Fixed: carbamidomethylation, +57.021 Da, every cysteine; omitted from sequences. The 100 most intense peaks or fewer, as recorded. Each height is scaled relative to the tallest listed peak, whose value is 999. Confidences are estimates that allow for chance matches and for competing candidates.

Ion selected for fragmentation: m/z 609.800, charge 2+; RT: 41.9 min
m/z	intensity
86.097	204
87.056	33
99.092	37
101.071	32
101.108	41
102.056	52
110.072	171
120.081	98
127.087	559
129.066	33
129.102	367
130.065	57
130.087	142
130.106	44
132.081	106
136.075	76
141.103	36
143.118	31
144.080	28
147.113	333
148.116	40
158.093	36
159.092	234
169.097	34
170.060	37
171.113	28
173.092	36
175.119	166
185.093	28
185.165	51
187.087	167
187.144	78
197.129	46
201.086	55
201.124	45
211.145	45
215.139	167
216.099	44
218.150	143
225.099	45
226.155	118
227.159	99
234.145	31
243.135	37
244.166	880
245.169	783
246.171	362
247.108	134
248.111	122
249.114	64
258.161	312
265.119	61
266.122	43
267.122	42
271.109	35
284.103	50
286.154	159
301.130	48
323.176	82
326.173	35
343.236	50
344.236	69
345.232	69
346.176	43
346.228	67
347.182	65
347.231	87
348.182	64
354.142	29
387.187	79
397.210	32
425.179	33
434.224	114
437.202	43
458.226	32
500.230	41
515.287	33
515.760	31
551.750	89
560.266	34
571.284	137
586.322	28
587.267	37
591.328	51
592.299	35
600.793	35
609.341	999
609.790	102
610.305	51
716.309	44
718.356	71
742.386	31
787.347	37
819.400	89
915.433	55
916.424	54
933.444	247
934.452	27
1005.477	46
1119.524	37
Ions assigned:
  87.056 N immonium
  101.108 K immonium
  102.056 E immonium
  110.072 H immonium
  120.081 F immonium
  129.102 y1-H2O
  130.087 y1-NH3
  130.106 y1-H2O isotope
  147.113 y1
  148.116 y1 isotope
  159.092 W immonium
  201.124 y2-NH3
  218.150 y2
  258.161 a2
  286.154 b2
  354.142 internal HSE
  425.179 internal HSEA
  434.224 y4
  500.230 internal NTFH
  551.750 y9-NH3 2+
  560.266 y9 2+
  571.284 y5
  600.793 prec-H2O 2+
  718.356 y6
  819.400 y7
  915.433 y8-H2O
  916.424 y8-NH3
  933.444 y8
  934.452 y8 isotope
  1119.524 y9
ID: VWNTFHSEAK
Assignment confidence: 99%
Mods: none
Monoisotopic mass: 1217.5829 Da
Intensity explained: 31%
Protein: NADP-dependent oxidoreductase domain-containing protein (CELE_Y39G8B.1, Q9NAI5)
Location: 79-88
Organism: Caenorhabditis elegans
Order not fixed by the main ion series: S7-E8

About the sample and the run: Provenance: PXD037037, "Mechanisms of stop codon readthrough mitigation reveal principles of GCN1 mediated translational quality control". Organisms in this study: Caenorhabditis elegans and Homo sapiens. Cleaved with trypsin. Measured on Q Exactive HF (HCD).